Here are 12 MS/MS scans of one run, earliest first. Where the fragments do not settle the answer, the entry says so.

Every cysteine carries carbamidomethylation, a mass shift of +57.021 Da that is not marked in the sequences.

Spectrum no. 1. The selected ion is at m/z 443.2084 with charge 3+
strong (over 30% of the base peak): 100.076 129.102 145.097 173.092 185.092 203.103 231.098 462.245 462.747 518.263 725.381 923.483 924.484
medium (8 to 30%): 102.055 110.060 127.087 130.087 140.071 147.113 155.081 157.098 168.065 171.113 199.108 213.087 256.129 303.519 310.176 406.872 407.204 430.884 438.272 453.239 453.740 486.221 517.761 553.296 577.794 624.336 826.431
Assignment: unidentified

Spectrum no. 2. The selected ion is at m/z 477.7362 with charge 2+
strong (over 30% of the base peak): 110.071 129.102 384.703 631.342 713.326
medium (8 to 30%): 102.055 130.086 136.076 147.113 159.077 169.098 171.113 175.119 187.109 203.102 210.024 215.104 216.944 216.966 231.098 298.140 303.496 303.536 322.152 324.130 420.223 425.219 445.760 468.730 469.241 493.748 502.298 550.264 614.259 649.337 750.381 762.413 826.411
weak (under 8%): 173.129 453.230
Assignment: DAHEDVIR
Certainty: 0.90
Modified residues: none
Monoisotopic mass: 953.4567 Da
Cleavages seen: 5 of 7
Protein: TatD family hydrolase (KB449_31155, A0ABT6TRG5)
Stretches of unproven order: D5-I7
Matched peaks: 102.055: imm. E, 110.071: imm. H, 159.077: a2, 175.119: y1, 324.130: b3, 384.703: y6++, 420.223: y7++, 468.730: p-H2O++, 502.298: y4, 631.342: y5

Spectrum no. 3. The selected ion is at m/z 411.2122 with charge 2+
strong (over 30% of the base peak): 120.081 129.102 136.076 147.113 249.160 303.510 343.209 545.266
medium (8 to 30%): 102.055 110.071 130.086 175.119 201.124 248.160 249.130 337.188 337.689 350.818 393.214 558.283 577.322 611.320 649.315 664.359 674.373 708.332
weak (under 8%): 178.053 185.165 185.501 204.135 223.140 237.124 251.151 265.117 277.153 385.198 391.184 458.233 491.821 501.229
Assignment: LYSDPAR
Certainty: 0.85
Modified residues: none
Monoisotopic mass: 820.4079 Da
Cleavages seen: 5 of 6
Protein: Glucan 1,6-alpha-glucosidase (DFP98_105201, A0A3D9KH29)
Stretches of unproven order: P5-A6
Matched peaks: 136.076: imm. Y, 175.119: y1, 249.160: a2, 277.153: b2, 343.209: y3, 458.233: y4, 545.266: y5, 708.332: y6

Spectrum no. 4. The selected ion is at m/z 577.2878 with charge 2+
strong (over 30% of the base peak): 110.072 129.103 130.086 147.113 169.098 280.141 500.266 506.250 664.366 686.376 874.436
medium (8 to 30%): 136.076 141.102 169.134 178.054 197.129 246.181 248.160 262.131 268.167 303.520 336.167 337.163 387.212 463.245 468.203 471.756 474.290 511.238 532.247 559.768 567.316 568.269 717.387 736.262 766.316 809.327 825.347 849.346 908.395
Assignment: FSASSAEEVVK
Certainty: 0.45
Matched peaks: 129.103: y1-H2O, 130.086: y1-NH3, 147.113: y1, 246.181: y2, 474.290: y4, 809.327: b8, 908.395: b9

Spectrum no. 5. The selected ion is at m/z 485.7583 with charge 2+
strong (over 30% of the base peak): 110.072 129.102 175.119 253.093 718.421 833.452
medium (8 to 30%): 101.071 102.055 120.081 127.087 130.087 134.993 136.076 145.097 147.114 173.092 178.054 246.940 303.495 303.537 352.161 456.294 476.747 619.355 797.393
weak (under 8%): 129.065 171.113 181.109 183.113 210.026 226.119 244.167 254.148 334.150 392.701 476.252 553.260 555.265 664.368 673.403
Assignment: DHVIDFPK
Certainty: 0.40
Matched peaks: 110.072: imm. H, 120.081: imm. F, 129.102: y1-H2O, 130.087: y1-NH3, 147.114: y1, 244.167: y2, 253.093: b2, 334.150: b3-H2O, 352.161: b3, 476.747: p-H2O++, 619.355: y5, 718.421: y6

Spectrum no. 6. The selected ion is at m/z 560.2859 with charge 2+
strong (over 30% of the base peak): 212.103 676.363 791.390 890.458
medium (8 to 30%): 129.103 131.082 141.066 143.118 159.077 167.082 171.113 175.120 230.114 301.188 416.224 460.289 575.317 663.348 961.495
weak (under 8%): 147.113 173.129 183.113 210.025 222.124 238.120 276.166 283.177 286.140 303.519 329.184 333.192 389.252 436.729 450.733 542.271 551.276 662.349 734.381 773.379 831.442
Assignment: none found

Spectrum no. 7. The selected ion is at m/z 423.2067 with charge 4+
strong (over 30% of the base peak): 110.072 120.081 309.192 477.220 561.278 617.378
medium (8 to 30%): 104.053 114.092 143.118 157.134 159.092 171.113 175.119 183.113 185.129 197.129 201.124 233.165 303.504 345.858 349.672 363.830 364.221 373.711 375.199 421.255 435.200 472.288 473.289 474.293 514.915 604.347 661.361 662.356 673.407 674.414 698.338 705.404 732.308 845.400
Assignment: FLSRPEMMHWAER
Certainty: 0.95
Modified residues: none
Monoisotopic mass: 1688.7916 Da
Cleavages seen: 6 of 12
Protein: Uncharacterized protein (KB449_17375, A0ABT6TLR5)
Stretches of unproven order: S3-M8, A11-E12
Matched peaks: 104.053: imm. M, 110.072: imm. H, 120.081: imm. F, 159.092: imm. W, 175.119: y1, 183.113: internal-LS-H2O, 201.124: internal-LS, 233.165: a2, 349.672: y5++, 375.199: y3, 477.220: y11+++, 514.915: y12+++, 561.278: y4, 698.338: y5, 845.400: p++

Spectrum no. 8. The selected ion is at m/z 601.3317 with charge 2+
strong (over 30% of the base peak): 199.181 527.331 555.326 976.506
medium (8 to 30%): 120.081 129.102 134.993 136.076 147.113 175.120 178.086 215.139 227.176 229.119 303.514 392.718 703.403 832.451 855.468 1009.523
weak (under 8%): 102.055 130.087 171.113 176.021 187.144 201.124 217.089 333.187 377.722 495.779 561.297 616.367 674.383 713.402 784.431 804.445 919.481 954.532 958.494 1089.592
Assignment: no peptide assigned

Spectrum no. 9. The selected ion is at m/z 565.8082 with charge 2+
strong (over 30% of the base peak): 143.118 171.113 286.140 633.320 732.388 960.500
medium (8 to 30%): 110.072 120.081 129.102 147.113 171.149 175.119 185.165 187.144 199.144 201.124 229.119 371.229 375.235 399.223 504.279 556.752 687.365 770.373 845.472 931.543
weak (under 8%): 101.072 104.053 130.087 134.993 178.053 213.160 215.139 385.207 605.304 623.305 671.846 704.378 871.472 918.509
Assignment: GIDIVEESIR
Certainty: 0.98
Modified residues: none
Monoisotopic mass: 1129.5979 Da
Cleavages seen: 7 of 9
Protein: Penicillin-binding transpeptidase domain-containing protein (KB449_04710, A0ABT6TBN7)
Stretches of unproven order: G1-I2, S8-I9
Matched peaks: 143.118: a2, 171.113: b2, 175.119: y1, 185.165: internal-IV-CO, 201.124: internal-SI, 213.160: internal-IV, 229.119: internal-ID, 286.140: b3, 371.229: a4, 375.235: y3, 399.223: b4, 504.279: y4, 633.320: y5, 732.388: y6, 845.472: y7, 960.500: y8

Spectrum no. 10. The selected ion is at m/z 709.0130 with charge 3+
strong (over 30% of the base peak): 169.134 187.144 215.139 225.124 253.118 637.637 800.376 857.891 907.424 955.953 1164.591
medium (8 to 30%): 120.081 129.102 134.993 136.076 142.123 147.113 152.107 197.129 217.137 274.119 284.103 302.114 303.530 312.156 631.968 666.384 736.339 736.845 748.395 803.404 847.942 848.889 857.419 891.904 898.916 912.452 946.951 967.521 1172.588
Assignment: DWEAQGGEWVHLVDLDGAK
Certainty: 0.70
Matched peaks: 129.102: y1-H2O, 147.113: y1, 274.119: a2, 284.103: b2-H2O, 302.114: b2, 803.404: y15-H2O++, 912.452: y17++, 967.521: y9

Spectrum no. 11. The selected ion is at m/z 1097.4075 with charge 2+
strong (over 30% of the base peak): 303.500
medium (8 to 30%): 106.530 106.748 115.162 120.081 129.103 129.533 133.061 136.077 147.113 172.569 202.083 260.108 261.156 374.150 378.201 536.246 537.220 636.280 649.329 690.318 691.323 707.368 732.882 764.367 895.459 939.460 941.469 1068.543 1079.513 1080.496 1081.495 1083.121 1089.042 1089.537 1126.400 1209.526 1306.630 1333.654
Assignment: none found

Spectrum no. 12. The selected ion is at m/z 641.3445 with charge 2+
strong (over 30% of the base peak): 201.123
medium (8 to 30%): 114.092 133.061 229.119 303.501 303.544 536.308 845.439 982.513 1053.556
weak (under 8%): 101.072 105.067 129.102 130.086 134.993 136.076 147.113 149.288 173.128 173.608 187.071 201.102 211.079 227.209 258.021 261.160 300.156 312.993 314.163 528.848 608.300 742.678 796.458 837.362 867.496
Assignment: DIADAFLFEIK
Certainty: 0.90
Modified residues: none
Monoisotopic mass: 1280.6653 Da
Cleavages seen: 6 of 10
Protein: Transglutaminase domain-containing protein (KB449_17200, A0ABT6TIQ5)
Stretches of unproven order: D1-I2, F6-L7, F8-I10
Matched peaks: 129.102: y1-H2O, 130.086: y1-NH3, 147.113: y1, 187.071: internal-AD, 201.123: a2, 229.119: b2, 261.160: internal-FL, 300.156: b3, 536.308: y4, 796.458: y6, 867.496: y7, 982.513: y8, 1053.556: y9

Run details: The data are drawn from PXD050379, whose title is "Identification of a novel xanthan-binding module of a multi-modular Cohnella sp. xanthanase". The sample was sourced from Cohnella sp. A xanthan-degrading Cohnella sp. isolate from spoiled food thickener was grown on LB, glucose mineral medium or xanthan mineral medium. Culture supernatant secretomes (three biological replicates per medium) were compared by label-free proteomics to find xanthan-induced enzymes, leading to the xanthanase CspXan9 and its novel CBM66 xanthan-binding module. The sample: strain: 56 VKM B-36720; genome: JAZDQE000000000; material: culture supernatant (secretome); extract: in-gel tryptic digest. The peptides come from proteins digested with trypsin. Instrument = Q Exactive HF; fragmentation = HCD.